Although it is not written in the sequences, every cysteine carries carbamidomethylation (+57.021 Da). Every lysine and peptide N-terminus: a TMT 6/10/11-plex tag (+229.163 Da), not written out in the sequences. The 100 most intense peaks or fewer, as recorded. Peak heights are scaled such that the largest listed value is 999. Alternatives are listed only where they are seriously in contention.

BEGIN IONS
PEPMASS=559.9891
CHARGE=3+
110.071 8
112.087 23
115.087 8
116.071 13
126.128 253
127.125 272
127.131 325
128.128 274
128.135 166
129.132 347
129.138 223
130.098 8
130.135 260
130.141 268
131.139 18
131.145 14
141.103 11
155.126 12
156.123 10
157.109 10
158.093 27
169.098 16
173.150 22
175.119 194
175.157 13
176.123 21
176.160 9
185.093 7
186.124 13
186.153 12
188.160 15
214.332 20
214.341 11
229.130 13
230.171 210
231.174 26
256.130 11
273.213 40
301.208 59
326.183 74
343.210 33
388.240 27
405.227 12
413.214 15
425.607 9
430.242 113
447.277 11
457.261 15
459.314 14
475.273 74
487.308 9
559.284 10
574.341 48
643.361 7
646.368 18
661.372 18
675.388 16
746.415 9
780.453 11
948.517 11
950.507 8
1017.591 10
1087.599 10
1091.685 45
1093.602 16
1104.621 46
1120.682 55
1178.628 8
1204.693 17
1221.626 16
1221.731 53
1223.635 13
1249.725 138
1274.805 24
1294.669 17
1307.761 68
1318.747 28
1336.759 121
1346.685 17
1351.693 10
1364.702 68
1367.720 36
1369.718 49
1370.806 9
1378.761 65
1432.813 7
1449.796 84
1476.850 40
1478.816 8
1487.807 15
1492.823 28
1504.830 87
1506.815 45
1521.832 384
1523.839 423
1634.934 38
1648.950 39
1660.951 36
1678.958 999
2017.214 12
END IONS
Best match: ASSVSTKESPAR [secure, 99%]
Modifications: only the fixed ones
Calculated monoisotopic mass: 1676.9463 Da
Error: -0.5 ppm
Cleavages seen: 9 of 11
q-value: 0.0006
Protein match: Treacle protein (TCOF1, Q13428)
Protein positions: 225-236
Observed mass: 1676.945 Da
Order not shown by the fragments: T6-E8
Ion assignments:
175.119 → y1
343.210 → y3
430.242 → y4
1017.591 → y7
1104.621 → y8
301.208 → b1
388.240 → b2
475.273 → b3
574.341 → b4
661.372 → b5
1432.813 → b10
157.109 → y1-H2O
158.093 → y1-NH3
229.130 → y2-NH3
326.183 → y3-NH3
413.214 → y4-NH3
1087.599 → y8-NH3
457.261 → b3-H2O
643.361 → b5-H2O
273.213 → a1
447.277 → a3
112.087 → immonium R-NH3
230.171 → intact tag
126.128 → reporter ion
127.125 → reporter ion
127.131 → reporter ion
128.128 → reporter ion
128.135 → reporter ion
129.132 → reporter ion
129.138 → reporter ion
130.135 → reporter ion
130.141 → reporter ion
131.139 → reporter ion
131.145 → reporter ion
176.123 → y1 isotope
231.174 → intact tag isotope

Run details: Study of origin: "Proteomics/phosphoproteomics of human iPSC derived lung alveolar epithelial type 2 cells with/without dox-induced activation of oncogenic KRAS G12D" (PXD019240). Sample origin: Homo sapiens. Sample details: strain: iPSC line with NKX2-1 GFP and SFTPC tdTomato reporters; material: iPSC-derived alveolar epithelial type 2 cells; genotype: doxycycline-inducible KRAS G12D in AAVS1; extract: whole proteome; tmt mix: doxycycline vs vehicle. The peptides result from digestion with trypsin. Instrument for these spectra: Q Exactive HF-X. Where isotope peaks gave a fragment's charge, it was converted to its singly charged m/z.